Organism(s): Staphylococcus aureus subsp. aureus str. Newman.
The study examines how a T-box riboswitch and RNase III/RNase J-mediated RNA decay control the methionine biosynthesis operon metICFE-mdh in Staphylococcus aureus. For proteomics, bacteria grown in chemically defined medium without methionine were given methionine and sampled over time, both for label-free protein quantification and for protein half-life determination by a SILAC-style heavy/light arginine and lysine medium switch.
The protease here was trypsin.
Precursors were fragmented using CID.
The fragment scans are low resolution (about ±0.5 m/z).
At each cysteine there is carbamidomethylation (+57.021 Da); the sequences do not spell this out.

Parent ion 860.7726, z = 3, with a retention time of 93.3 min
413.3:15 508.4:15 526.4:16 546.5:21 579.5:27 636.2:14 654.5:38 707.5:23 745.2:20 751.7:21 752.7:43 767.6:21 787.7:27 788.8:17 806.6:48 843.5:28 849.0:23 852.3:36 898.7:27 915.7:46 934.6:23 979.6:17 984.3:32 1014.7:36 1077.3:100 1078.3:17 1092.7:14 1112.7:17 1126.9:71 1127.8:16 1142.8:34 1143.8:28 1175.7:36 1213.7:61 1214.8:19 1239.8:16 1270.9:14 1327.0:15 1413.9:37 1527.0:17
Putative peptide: GGTIVGEHEVLFAGTDETIQITHR
Match probability: 0.99
Close rivals: none found
Modifications: none
Precursor error: -0.8 ppm
Cleavages seen: 14 of 23
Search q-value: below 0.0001
Protein match: 4-hydroxy-tetrahydrodipicolinate reductase (dapB, A6QGU7)
Residues: 186-209
Precursor neutral mass: 2579.296 Da
Residues the ladder does not order: G1-I4, G6-E7, E9-V10, D16-T18, T22-R24
Explained peaks: 413.3 (y3), 508.4 (y4-H2O), 526.4 (y4), 636.2 (y11 2+), 654.5 (y5), 745.2 (y13 2+), 751.7 (y20 3+ or b8), 767.6 (y6), 898.7 (b18-H2O 2+), 915.7 (y16 2+), 979.6 (b10), 984.3 (y17 2+), 1077.3 (y19 2+), 1092.7 (b11), 1112.7 (y9), 1126.9 (y20 2+), 1213.7 (y10), 1214.8 (y10 isotope), 1239.8 (b12), 1270.9 (y11)